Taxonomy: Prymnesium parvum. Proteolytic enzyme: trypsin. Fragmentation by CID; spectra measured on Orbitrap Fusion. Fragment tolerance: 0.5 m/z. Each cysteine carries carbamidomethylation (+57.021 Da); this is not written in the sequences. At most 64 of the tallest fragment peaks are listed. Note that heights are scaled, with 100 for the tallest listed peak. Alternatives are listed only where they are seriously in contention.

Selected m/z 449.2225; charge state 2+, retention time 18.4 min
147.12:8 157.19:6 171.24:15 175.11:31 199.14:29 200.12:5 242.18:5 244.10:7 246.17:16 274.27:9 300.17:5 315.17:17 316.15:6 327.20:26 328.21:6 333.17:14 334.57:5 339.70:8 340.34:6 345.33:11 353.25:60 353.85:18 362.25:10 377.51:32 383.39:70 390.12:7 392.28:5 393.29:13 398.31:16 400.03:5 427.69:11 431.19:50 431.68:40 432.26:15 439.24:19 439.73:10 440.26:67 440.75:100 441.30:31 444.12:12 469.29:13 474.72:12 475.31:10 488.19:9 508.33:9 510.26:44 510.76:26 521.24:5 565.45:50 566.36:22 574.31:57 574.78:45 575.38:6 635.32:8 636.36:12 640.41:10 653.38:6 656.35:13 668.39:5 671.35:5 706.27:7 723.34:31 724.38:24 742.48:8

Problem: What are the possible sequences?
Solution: SSSAGYAVR - 0.99

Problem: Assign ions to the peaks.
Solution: 147.12 [a2] | 175.11 [y1 or b2] | 244.10 [b3-H2O] | 274.27 [y2] | 315.17 [b4-H2O] | 327.20 [y3-H2O] | 333.17 [b4] | 345.33 [y3] | 390.12 [b5] | 440.26 [prec-H2O^2+] | 508.33 [y4] | 565.45 [y5] | 566.36 [y5 13C] | 636.36 [y6] | 723.34 [y7]